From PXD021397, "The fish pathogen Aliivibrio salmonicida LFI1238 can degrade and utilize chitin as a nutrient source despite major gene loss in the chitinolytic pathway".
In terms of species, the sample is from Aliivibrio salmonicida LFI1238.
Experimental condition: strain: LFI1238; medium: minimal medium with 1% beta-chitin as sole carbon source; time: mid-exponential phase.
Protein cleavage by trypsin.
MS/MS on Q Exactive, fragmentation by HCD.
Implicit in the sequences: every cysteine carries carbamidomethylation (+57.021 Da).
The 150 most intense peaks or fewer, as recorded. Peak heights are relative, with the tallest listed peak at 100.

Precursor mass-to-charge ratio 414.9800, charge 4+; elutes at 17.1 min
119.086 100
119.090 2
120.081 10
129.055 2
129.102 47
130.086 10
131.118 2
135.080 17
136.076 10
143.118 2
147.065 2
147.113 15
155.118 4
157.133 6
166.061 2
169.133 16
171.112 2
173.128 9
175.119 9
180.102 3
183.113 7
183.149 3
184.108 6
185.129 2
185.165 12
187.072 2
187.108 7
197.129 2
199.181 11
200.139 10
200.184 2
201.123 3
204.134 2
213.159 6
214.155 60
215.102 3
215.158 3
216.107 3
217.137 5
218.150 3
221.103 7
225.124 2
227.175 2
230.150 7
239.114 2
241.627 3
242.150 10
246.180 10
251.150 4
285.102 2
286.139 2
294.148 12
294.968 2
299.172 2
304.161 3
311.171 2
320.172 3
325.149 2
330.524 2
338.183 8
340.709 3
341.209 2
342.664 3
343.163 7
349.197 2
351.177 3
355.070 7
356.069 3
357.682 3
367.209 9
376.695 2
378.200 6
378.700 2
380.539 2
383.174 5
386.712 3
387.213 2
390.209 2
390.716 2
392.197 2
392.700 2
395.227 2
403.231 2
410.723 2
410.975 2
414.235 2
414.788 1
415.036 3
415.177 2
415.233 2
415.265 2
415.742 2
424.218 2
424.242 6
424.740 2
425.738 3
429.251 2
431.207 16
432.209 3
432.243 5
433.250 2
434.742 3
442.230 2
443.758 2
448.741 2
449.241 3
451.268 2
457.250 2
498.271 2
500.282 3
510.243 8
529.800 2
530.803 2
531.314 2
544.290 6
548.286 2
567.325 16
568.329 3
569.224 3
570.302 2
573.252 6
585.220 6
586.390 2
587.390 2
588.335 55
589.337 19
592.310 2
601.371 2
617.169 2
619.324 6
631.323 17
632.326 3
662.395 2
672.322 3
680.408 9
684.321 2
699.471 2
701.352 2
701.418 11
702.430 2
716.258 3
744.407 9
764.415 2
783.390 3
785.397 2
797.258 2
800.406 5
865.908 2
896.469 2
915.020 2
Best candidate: KAKEEDVLLSLHM[+15.9949]K (high, 99%)
Formula: C72H125N19O23S
Precursor error: -0.5 ppm
Explained intensity: 27%
Backbone bonds with an ion: 9 of 13
Protein's organism: Aliivibrio salmonicida
Neutral mass: 1655.891 Da
Fragment matches: 129.102 = y1-H2O; 130.086 = y1-NH3; 147.113 = y1; 183.113 = b2-NH3; 184.108 = y3-CH4SO 2+; 200.139 = b2; 216.107 = y3 2+; 230.150 = y2-CH4SO; 294.148 = y2; 342.664 = b6-NH3 2+; 351.177 = b6 2+; 367.209 = y3-CH4SO; 392.197 = b7-NH3 2+; 392.700 = b7-NH3 2+ isotope; 410.723 = precursor-NH3 4+; 410.975 = precursor-NH3 4+ isotope; 429.251 = y7 2+; 431.207 = y3; 432.209 = y3 isotope; 448.741 = b8-NH3 2+; 457.250 = b8 2+; 544.290 = y4; 567.325 = y5-CH4SO; 568.329 = y5-CH4SO isotope; 592.310 = y10-NH3 2+; 631.323 = y5; 632.326 = y5 isotope; 680.408 = y6-CH4SO; 684.321 = b6-NH3; 701.352 = b6; 744.407 = y6; 783.390 = b7-NH3; 896.469 = b8-NH3